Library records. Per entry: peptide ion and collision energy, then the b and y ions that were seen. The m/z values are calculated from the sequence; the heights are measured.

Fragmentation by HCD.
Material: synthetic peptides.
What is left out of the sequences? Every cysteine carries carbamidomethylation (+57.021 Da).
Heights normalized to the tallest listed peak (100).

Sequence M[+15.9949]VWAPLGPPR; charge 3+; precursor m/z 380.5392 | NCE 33
(175.119, 21) "y(1)"
(185.116, 2) "y(3)(2+)"
(247.111, 5) "b(2)"
(272.172, 28) "y(2)"
(369.224, 8) "y(3)"
(426.246, 100) "y(4)"
(539.330, 12) "y(5)"

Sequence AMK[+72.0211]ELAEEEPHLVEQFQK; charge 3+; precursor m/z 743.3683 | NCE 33
(147.113, 24) "y(1)"
(203.085, 21) "b(2)"
(275.171, 14) "y(2)"
(323.167, 5) "b(5)(2+)"
(403.201, 72) "b(3)"
(422.240, 22) "y(3)"
(514.780, 24) "y(8)(2+)"
(532.244, 23) "b(4)"
(550.298, 14) "y(4)"
(563.306, 44) "y(9)(2+)"
(600.776, 12) "b(10)(2+)"
(679.341, 33) "y(5)"
(692.349, 9) "y(11)(2+)"
(716.365, 3) "b(6)"
(756.870, 14) "y(12)(2+)"
(778.409, 34) "y(6)"
(792.389, 45) "y(13)(2+)"
(848.931, 37) "y(14)(2+)"
(891.493, 38) "y(7)"
(913.452, 24) "y(15)(2+)"
(1013.510, 10) "y(16)(2+)"
(1028.552, 21) "y(8)"
(1125.605, 100) "y(9)"
(1254.648, 15) "y(10)"
(1383.690, 11) "y(11)"
(1512.733, 13) "y(12)"
(1583.770, 11) "y(13)"

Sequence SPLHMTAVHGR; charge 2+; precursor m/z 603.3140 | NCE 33
(175.119, 6) "y(1)"
(185.092, 20) "b(2)"
(232.140, 11) "y(2)"
(298.176, 7) "b(3)"
(369.199, 13) "y(3)"
(386.200, 2) "y(7)(2+)"
(435.235, 18) "b(4)"
(454.730, 71) "y(8)(2+)"
(468.268, 10) "y(4)"
(511.272, 10) "y(9)(2+)"
(516.258, 3) "b(10)(2+)"
(539.305, 16) "y(5)"
(559.798, 16) "y(10)(2+)"
(566.276, 9) "b(5)"
(640.353, 64) "y(6)"
(667.323, 3) "b(6)"
(738.360, 5) "b(7)"
(771.393, 100) "y(7)"
(837.429, 4) "b(8)"
(908.452, 58) "y(8)"
(974.488, 2) "b(9)"
(1021.536, 26) "y(9)"

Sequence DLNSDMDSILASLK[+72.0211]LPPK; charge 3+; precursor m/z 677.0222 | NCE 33
(147.113, 5) "y(1)"
(171.113, 7) "y(3)(2+)"
(229.118, 10) "b(2)"
(244.166, 19) "y(2)"
(341.218, 100) "y(3)"
(343.161, 4) "b(3)"
(384.255, 1) "y(6)(2+)"
(427.771, 1) "y(7)(2+)"
(430.193, 3) "b(4)"
(454.302, 8) "y(4)"
(545.220, 9) "b(5)"
(654.419, 9) "y(5)"
(676.261, 3) "b(6)"
(677.403, 4) "y(12)(2+)"
(767.503, 8) "y(6)"
(791.288, 3) "b(7)"
(854.535, 23) "y(7)"
(878.320, 8) "b(8)"
(925.572, 29) "y(8)"
(991.404, 4) "b(9)"
(1038.656, 13) "y(9)"
(1151.740, 2) "y(10)"
(1175.525, 1) "b(11)"
(1238.772, 1) "y(11)"
(1353.799, 1) "y(12)"

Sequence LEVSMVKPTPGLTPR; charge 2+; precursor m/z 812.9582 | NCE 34
(175.119, 23) "y(1)"
(243.134, 29) "b(2)"
(272.172, 9) "y(2)"
(342.202, 6) "b(3)"
(429.234, 6) "b(4)"
(483.790, 6) "y(9)(2+)"
(560.275, 11) "b(5)"
(640.378, 8) "y(6)"
(642.361, 7) "y(12)(2+)"
(659.343, 5) "b(6)"
(691.895, 6) "y(13)(2+)"
(838.478, 100) "y(8)"
(966.573, 37) "y(9)"
(1065.641, 21) "y(10)"
(1196.682, 7) "y(11)"
(1283.714, 12) "y(12)"
(1382.782, 4) "y(13)"

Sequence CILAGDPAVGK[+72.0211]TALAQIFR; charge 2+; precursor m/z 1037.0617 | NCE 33
(175.119, 12) "y(1)"
(322.187, 5) "y(2)"
(435.271, 4) "y(3)"
(515.265, 8) "b(5)"
(563.330, 5) "y(4)"
(634.367, 12) "y(5)"
(722.420, 6) "y(13)(2+)"
(747.451, 6) "y(6)"
(818.488, 7) "y(7)"
(919.536, 16) "y(8)"
(954.471, 2) "b(10)"
(1119.652, 8) "y(9)"
(1176.674, 63) "y(10)"
(1275.742, 16) "y(11)"
(1346.779, 6) "y(12)"
(1443.832, 100) "y(13)"
(1558.859, 7) "y(14)"
(1615.880, 21) "y(15)"
(1686.917, 14) "y(16)"
(1800.001, 6) "y(17)"

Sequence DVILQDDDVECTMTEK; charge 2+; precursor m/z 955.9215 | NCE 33
(147.113, 13) "y(1)"
(215.103, 100) "b(2)"
(276.155, 4) "y(2)"
(328.187, 71) "b(3)"
(377.203, 21) "y(3)"
(441.271, 7) "b(4)"
(508.244, 14) "y(4)"
(569.329, 4) "b(5)"
(609.291, 18) "y(5)"
(769.322, 33) "y(6)"
(898.365, 32) "y(7)"
(1112.460, 17) "y(9)"
(1142.521, 5) "b(10)"
(1227.487, 18) "y(10)"
(1342.514, 52) "y(11)"
(1470.572, 20) "y(12)"
(1583.656, 16) "y(13)"

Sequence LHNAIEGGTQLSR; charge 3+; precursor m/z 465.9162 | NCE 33
(175.119, 36) "y(1)"
(188.121, 1) "y(3)(2+)"
(218.619, 2) "b(4)(2+)"
(251.150, 83) "b(2)"
(252.150, 10) "y(4)(2+)"
(262.151, 55) "y(2)"
(302.674, 3) "y(5)(2+)"
(331.185, 4) "y(6)(2+)"
(365.193, 45) "b(3)"
(375.235, 80) "y(3)"
(424.217, 3) "y(8)(2+)"
(436.230, 100) "b(4)"
(447.227, 2) "b(9)(2+)"
(503.294, 61) "y(4)"
(549.314, 33) "b(5)"
(604.341, 22) "y(5)"
(661.363, 18) "y(6)"
(678.357, 9) "b(6)"
(718.384, 64) "y(7)"
(735.378, 3) "b(7)"
(792.400, 9) "b(8)"
(847.427, 23) "y(8)"
(893.448, 3) "b(9)"

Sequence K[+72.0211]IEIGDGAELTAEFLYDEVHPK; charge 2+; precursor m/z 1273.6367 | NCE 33
(147.113, 4) "y(1)"
(244.166, 35) "y(2)"
(314.207, 67) "b(2)"
(381.224, 34) "y(3)"
(443.250, 100) "b(3)"
(480.293, 10) "y(4)"
(556.334, 8) "b(4)"
(609.336, 12) "y(5)"
(724.362, 12) "y(6)"
(728.383, 4) "b(6)"
(856.441, 4) "b(8)"
(887.426, 15) "y(7)"
(967.463, 4) "y(17)(2+)"
(985.484, 4) "b(9)"
(1000.510, 12) "y(8)"
(1147.578, 15) "y(9)"
(1276.621, 11) "y(10)"
(1347.658, 12) "y(11)"
(1448.706, 20) "y(12)"
(1561.790, 8) "y(13)"
(1690.832, 3) "y(14)"
(1818.891, 3) "y(16)"
(1990.939, 6) "y(18)"